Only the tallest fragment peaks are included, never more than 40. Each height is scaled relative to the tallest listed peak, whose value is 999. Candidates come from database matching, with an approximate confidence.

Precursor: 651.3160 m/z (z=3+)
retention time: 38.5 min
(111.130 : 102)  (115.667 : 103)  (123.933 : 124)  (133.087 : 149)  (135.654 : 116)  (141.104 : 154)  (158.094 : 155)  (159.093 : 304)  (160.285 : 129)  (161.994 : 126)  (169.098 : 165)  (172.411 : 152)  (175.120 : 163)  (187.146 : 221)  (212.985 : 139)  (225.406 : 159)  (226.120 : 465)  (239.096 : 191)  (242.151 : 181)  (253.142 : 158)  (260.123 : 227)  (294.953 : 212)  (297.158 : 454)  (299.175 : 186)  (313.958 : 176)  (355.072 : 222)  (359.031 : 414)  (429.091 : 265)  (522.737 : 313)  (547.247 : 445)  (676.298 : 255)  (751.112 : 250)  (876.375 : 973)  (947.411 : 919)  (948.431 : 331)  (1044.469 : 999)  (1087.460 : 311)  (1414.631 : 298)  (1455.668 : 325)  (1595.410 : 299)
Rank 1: LQPQAPSWPAAEEGEGER (0.90)
Modified residues: none
Molecular formula: C84H126N24O30
Matched intensity: 55%
Protein match: AP-5 complex subunit beta-1 (AP5B1, Q2VPB7)
Position in protein: 235-252
Taxon: Homo sapiens
Neutral mass: 1950.926 Da
Peak annotations:
mz,ion
175.120,y1
547.247,y5
676.298,y6
876.375,y8
947.411,y9
1044.469,y10
522.737,y10(2+)
1414.631,y13
242.151,b2
158.094,y1-17
141.104,int(AP-28)
169.098,int(AP)
226.120,int(QP)
297.158,int(PQA)
159.093,immonium W

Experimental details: In terms of species, the sample is from Homo sapiens. Proteins were subjected to digestion with trypsin. Fragmentation by HCD.